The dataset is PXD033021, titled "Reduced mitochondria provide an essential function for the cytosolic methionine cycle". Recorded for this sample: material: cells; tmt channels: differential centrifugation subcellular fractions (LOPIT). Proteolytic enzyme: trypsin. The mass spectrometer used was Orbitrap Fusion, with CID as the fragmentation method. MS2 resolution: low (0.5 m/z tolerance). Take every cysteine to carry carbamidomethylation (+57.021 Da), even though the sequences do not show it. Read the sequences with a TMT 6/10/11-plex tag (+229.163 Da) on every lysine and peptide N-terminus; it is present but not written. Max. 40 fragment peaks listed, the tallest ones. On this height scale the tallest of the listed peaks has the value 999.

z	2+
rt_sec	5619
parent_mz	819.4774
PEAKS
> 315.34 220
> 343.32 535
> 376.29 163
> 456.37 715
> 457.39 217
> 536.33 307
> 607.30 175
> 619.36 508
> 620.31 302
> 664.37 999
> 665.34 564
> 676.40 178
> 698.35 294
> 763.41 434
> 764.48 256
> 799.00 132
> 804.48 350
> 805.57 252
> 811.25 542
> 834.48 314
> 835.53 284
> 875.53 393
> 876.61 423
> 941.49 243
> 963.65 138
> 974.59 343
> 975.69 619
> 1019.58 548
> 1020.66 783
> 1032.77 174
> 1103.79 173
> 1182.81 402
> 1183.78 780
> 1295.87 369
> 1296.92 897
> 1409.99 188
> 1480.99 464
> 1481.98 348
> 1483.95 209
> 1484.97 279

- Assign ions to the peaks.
  376.29 y1 | 536.33 y2 | 607.30 y3 | 664.37 y4 | 763.41 y5 | 834.48 y6 | 1019.58 y8 | 1182.81 y9 | 1295.87 y10 | 343.32 b1 | 456.37 b2 | 619.36 b3 | 676.40 b4 | 804.48 b5 | 875.53 b6 | 974.59 b7 | 315.34 a1 | 457.39 b2 M+1 | 665.34 y4 M+1 | 764.48 y5 M+1

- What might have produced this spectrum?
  {"ILYGQAVGACK": "secure"}

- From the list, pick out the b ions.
  b1, b2, b3, b4, b5, b6 and b7.